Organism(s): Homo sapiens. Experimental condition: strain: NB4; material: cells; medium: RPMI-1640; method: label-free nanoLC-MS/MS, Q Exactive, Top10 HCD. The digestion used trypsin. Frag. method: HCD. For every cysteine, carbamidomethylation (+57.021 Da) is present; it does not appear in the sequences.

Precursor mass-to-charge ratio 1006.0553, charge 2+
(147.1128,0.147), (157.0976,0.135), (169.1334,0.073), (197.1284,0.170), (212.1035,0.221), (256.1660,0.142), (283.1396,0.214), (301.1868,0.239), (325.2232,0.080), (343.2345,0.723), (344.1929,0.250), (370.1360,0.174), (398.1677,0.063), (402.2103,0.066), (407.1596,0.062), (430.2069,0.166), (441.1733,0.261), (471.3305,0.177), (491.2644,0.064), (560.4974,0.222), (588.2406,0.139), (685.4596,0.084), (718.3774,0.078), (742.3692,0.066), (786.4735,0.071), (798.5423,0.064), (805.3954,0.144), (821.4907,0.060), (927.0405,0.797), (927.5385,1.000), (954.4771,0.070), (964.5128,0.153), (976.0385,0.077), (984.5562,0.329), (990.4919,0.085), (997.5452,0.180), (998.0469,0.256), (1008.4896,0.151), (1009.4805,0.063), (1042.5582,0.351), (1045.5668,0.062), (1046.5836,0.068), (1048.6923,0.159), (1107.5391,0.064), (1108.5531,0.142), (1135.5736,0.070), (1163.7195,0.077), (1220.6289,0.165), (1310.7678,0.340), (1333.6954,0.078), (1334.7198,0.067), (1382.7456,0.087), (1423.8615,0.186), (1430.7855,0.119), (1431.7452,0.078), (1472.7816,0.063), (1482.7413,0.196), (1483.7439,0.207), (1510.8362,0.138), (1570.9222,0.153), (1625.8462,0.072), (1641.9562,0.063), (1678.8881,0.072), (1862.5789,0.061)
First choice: (+43.01)-DPNAFLFDHLLTLKPVK (99%)
Modified residues: carbamylation on the N-terminus
Protein match: Eukaryotic translation initiation factor 3 subunit M (EIF3M, Q7L2H7)
Location: 214-230
Species: Homo sapiens
Observed mass: 2010.096 Da
Residues whose order the peaks leave open: P2-N3, H9-L10, T12-L13, P15-V16
Peak annotations:
147.1128,y1
283.1396,PNA internal
325.2232,y3-H2O
343.2345,y3
370.1360,b3
430.2069,PNAF internal
441.1733,b4
471.3305,y4
588.2406,b5
685.4596,y6
798.5423,y7
821.4907,y14^2+
927.0405,y16^2+
927.5385,y16^2+ iso1
997.5452,p-NH3^2+
998.0469,p-NH3^2+ iso1
1048.6923,y9
1163.7195,y10
1310.7678,y11
1423.8615,y12
1570.9222,y13
1641.9562,y14